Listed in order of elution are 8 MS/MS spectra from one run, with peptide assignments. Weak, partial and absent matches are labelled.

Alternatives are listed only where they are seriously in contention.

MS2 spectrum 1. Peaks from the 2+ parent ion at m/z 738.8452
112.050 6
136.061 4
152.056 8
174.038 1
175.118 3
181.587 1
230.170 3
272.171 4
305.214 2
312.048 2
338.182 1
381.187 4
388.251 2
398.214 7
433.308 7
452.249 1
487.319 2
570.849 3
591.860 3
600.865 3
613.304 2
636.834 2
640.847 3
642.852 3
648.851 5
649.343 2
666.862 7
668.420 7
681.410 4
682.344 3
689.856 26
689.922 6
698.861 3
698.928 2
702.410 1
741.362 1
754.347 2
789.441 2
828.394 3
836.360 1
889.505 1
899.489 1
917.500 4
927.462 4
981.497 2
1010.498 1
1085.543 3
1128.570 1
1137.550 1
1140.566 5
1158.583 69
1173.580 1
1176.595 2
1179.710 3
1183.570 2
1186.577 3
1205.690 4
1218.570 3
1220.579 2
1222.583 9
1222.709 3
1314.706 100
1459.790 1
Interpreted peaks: 175.118 y1 +R; 452.249 b1 +(tmtpro)-M(ox); 981.497 b6; 398.214 y4-H3PO4; 613.304 y6-H3PO4; 741.362 y7-H3PO4; 828.394 y8-H3PO4; 927.462 y9-H3PO4; 487.319 b2-CH4SO; 702.410 b4-CH4SO; 789.441 b5-CH4SO; 917.500 b6-CH4SO; 689.856 parent-H3PO4^2; 305.214 tag ion
Best candidate: (tmtpro)-M(ox)VSQSQPGS(ph)R, probability 90%
Bonds covered: 3 of 9
Species: Mus musculus

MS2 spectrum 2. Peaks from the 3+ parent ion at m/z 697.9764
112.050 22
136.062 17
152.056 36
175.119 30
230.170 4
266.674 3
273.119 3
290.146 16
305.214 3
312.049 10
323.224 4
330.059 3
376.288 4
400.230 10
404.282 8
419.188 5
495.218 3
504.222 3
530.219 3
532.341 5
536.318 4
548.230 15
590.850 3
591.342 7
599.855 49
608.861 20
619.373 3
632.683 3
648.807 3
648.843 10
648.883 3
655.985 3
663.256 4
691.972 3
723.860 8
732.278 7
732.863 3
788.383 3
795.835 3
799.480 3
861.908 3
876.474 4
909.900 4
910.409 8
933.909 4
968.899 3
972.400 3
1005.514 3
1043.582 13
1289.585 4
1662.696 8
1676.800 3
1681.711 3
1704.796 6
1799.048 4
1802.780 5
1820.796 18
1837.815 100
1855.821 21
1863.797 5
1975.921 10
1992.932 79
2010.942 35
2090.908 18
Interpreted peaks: 175.119 y1 +R; 290.146 y2 +D; 419.188 y3 +E; 548.230 y4 +E; 663.256 y5 +D; 404.282 b1 +(tmtpro)-V; 532.341 b2 +Q; 619.373 b3 +S; 876.474 b5 +QE; 1005.514 b6 +E; 1802.780 b12; 273.119 y2-NH3; 530.219 y4-H2O; 732.278 y6-H3PO4; 495.218 y8-H3PO4^2; 795.835 y13-H3PO4^2; 723.860 b10-H3PO4^2; 788.383 b11-H3PO4^2; 1704.796 b12-H3PO4; 910.409 b13-H3PO4^2; 376.288 a1; 691.972 parent-H2O^3; 305.214 tag ion
Best candidate: (tmtpro)-VQSQEETRS(ph)DEEDR, probability 80%; else (tmtpro)-VQSQEET(ph)RSDEEDR, probability 15%
Too few site-determining ions to place the modification firmly.
Species: Mus musculus

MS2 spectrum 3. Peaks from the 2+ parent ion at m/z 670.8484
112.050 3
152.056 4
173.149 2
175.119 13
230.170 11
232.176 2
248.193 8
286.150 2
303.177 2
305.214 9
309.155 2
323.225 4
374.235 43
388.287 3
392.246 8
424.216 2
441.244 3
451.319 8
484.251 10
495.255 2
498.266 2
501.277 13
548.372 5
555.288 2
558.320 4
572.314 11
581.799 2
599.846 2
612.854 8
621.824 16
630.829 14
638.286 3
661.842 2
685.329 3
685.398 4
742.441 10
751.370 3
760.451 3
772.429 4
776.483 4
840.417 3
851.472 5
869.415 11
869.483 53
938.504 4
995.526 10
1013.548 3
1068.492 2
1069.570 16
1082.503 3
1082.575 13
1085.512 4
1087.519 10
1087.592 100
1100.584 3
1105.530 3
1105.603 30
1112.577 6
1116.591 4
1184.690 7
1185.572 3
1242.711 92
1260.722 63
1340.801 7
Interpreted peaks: 175.119 y1 +R; 303.177 y2 +Q; 501.277 y4 +PT; 572.314 y5 +A; 685.398 y6 +L; 772.429 y7 +S; 869.483 y8 +P; 840.417 b5; 286.150 y2-NH3; 484.251 y4-NH3; 555.288 y5-NH3; 851.472 y8-H2O; 558.320 b3-H3PO4; 638.286 b3-H2O; 751.370 b4-H2O; 742.441 b5-H3PO4; 661.842 parent-H2O^2; 305.214 tag ion
Best candidate: (tmtpro)-S(ph)PSLAPTQR, probability 99%
Bonds covered: 7 of 8
Species: Mus musculus

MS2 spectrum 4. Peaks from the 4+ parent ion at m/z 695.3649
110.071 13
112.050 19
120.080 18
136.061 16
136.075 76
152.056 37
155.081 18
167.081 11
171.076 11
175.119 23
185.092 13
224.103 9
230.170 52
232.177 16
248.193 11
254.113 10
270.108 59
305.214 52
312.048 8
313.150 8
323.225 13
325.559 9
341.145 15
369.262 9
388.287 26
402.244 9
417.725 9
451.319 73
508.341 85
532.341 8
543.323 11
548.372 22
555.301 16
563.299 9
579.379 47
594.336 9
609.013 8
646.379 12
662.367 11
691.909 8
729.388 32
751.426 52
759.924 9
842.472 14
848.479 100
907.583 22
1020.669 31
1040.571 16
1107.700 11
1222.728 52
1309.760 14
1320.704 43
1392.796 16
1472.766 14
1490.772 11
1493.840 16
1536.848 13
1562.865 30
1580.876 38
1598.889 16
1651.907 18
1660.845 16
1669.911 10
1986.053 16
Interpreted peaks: 451.319 y1 +K(tmtpro); 508.341 y2 +G; 579.379 y3 +A; 751.426 y5 +GD; 848.479 y6 +P; 369.262 b1^2 +(tmtpro)-K(tmtpro); 1320.704 b6; 907.583 b3-H3PO4; 1020.669 b4-H3PO4; 1107.700 b5-H3PO4; 594.336 b5-H2O^2; 1222.728 b6-H3PO4; 1309.760 b7-H3PO4; 1490.772 b8-H2O; 1598.889 b10-H3PO4; 1669.911 b11-H3PO4; 155.081 PG internal; 270.108 PGD internal; 341.145 PGDA internal; 136.075 imm(Y); 305.214 tag ion
Best candidate: (tmtpro)-K(tmtpro)TS(ph)LSDSTTSAYPGDAGK(tmtpro), probability 50%; else (tmtpro)-K(tmtpro)TSLS(ph)DSTTSAYPGDAGK(tmtpro), probability 25%; else (tmtpro)-K(tmtpro)T(ph)SLSDSTTSAYPGDAGK(tmtpro), probability 15%
Too few site-determining ions to place the modification firmly.
Species: Mus musculus

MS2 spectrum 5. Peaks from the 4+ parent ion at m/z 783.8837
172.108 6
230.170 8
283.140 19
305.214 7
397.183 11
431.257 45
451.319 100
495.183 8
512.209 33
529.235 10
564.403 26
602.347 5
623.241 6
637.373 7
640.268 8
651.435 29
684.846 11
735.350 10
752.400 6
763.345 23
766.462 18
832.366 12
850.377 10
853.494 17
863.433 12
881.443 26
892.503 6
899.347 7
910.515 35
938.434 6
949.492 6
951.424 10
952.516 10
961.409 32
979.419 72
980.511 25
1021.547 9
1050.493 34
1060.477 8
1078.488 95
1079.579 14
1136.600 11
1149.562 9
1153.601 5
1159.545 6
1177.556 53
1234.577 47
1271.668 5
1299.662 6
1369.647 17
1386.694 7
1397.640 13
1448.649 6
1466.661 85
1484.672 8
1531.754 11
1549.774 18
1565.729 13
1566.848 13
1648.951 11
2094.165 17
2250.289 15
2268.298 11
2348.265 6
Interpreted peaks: 451.319 y1 +K(tmtpro); 564.403 y2 +I; 651.435 y3 +S; 766.462 y4 +D; 853.494 y5 +S; 910.515 y6 +G; 1153.601 y8 +DQ; 1549.774 y12; 529.235 b2 +(tmtpro)-GS(ph); 763.345 b4 +PH; 850.377 b5 +S; 979.419 b6 +E; 1078.488 b7 +V; 1177.556 b8 +V; 1234.577 b9 +G; 1397.640 b10 +Y; 1484.672 b11 +S; 892.503 y6-H2O; 1021.547 y7-NH3; 1531.754 y12-H2O; 431.257 b2-H3PO4; 752.400 b5-H3PO4; 832.366 b5-H2O; 881.443 b6-H3PO4; 961.409 b6-H2O; 980.511 b7-H3PO4; 1060.477 b7-H2O; 1079.579 b8-H3PO4; 1159.545 b8-H2O; 1136.600 b9-H3PO4; 1299.662 b10-H3PO4; 1386.694 b11-H3PO4; 1466.661 b11-H2O; 1565.729 b12-H2O; 735.350 a4; 951.424 a6; 1050.493 a7; 1149.562 a8; 1369.647 a10; 283.140 PGQ internal; 397.183 PGQN internal; 512.209 PGQND internal; 640.268 PGQNDQ internal; 305.214 tag ion
Best candidate: (tmtpro)-GS(ph)PHSEVVGYSVPGQNDQGSDSIK(tmtpro), probability 99%
Bonds covered: 17 of 23
Species: Mus musculus

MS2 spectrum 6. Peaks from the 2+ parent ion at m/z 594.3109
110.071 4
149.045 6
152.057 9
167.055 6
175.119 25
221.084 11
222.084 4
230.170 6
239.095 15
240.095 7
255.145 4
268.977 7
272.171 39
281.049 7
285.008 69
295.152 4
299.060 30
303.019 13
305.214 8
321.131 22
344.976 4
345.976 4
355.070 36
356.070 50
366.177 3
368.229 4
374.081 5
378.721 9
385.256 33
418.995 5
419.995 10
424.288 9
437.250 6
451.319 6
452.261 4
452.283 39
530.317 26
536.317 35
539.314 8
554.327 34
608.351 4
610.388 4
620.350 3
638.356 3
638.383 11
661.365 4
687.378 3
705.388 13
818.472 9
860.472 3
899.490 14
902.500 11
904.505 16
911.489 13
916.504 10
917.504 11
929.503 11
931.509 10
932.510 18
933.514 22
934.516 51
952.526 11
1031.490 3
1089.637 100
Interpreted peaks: 175.119 y1 +R; 272.171 y2 +P; 452.283 b1 +(tmtpro)-F; 539.314 b2 +S; 638.383 b3 +V; 255.145 y2-NH3; 452.261 y4-H3PO4; 638.356 y6-H3PO4; 818.472 b5-H3PO4; 424.288 a1; 610.388 a3; 305.214 tag ion
Best candidate: (tmtpro)-FSVPT(ph)PR, probability 99%
Bonds covered: 5 of 6
Species: Mus musculus

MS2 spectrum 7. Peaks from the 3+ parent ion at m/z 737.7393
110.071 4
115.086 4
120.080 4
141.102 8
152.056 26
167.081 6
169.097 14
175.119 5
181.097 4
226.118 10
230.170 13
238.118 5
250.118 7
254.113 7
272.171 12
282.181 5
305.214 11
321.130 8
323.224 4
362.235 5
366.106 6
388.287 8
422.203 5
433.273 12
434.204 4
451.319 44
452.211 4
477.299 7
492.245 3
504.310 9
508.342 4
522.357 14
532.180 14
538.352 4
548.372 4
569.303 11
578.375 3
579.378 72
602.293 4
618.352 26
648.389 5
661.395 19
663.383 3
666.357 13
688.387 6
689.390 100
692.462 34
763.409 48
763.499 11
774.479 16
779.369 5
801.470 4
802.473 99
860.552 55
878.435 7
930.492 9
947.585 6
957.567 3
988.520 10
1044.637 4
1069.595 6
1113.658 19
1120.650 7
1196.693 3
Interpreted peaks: 451.319 y1 +K(tmtpro); 522.357 y2 +A; 579.378 y3 +G; 692.462 y4 +L; 763.499 y5 +A; 860.552 y6 +P; 947.585 y7 +S; 1044.637 y8 +P; 362.235 b1 +(tmtpro)-G; 433.273 b2 +A; 504.310 b3 +A; 618.352 b5 +GG; 689.390 b6 +A; 802.473 b7 +L; 1113.658 y9-H3PO4; 1069.595 b10-H3PO4; 661.395 a6; 774.479 a7; 141.102 PA-CO internal; 169.097 PA internal; 282.181 ALP internal; 366.106 PTS(ph) internal; 305.214 tag ion
Best candidate: (tmtpro)-GAAGGALPTS(ph)PSPALGAK(tmtpro), probability 90%; else (tmtpro)-GAAGGALPT(ph)SPSPALGAK(tmtpro), probability 5%
Too few site-determining ions to place the modification firmly.
Bonds covered: 14 of 17
Species: Mus musculus

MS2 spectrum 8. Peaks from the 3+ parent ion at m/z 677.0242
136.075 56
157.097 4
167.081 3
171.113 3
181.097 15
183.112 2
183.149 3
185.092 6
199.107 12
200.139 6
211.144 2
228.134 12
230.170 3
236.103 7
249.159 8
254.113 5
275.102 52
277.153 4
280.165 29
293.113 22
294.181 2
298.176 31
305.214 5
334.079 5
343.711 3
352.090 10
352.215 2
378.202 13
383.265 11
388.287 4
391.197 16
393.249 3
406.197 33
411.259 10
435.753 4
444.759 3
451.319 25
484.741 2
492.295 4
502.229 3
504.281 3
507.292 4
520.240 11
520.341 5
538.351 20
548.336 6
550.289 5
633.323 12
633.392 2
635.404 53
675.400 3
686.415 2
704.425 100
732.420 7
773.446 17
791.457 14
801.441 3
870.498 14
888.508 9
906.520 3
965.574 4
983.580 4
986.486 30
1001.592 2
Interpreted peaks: 451.319 y1 +K(tmtpro); 538.351 y2 +S; 635.404 y3 +P; 986.486 y6 +PSS(ph); 550.289 y7^2 +L; 293.113 b2 +(ac)-SY; 406.197 b3 +I; 520.240 b4 +N; 633.323 b5 +L; 520.341 y2-H2O; 704.425 y4-H3PO4; 791.457 y5-H3PO4; 888.508 y6-H3PO4; 444.759 y6-H3PO4^2; 484.741 y6-H2O^2; 1001.592 y7-H3PO4; 275.102 b2-H2O; 502.229 b4-H2O; 378.202 a3; 157.097 PS-CO internal; 167.081 PS-H2O internal; 171.113 PT-CO internal; 181.097 PT-H2O internal; 183.149 LP-CO internal; 185.092 PS internal; 199.107 PT internal; 200.139 IN-CO internal; 211.144 LP internal; 228.134 IN internal; 249.159 YI-CO internal; 277.153 YI internal; 280.165 PTV-H2O internal; 298.176 PTV internal; 334.079 PSS(ph)-H2O internal; 352.090 PSS(ph) internal; 391.197 YIN internal; 411.259 LPTV internal; 504.281 YINL internal; 136.075 imm(Y); 305.214 tag ion
Best candidate: (ac)-SYINLPTVLPSS(ph)PSK(tmtpro), probability 90%; else (ac)-SYINLPTVLPS(ph)SPSK(tmtpro), probability 5%
Too few site-determining ions to place the modification firmly.
Bonds covered: 9 of 14
Species: Mus musculus

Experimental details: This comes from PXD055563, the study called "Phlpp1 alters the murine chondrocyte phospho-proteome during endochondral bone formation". organism=Mus musculus. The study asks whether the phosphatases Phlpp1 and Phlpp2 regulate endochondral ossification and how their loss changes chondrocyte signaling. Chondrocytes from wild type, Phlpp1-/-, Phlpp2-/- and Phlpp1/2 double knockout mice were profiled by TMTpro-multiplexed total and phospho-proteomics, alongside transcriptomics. Sample details: material: chondrocytes; extract: phosphopeptide enriched (Fe-NTA); fraction: 02. Enzymatic digestion was performed using trypsin. MS used: Orbitrap Fusion Lumos.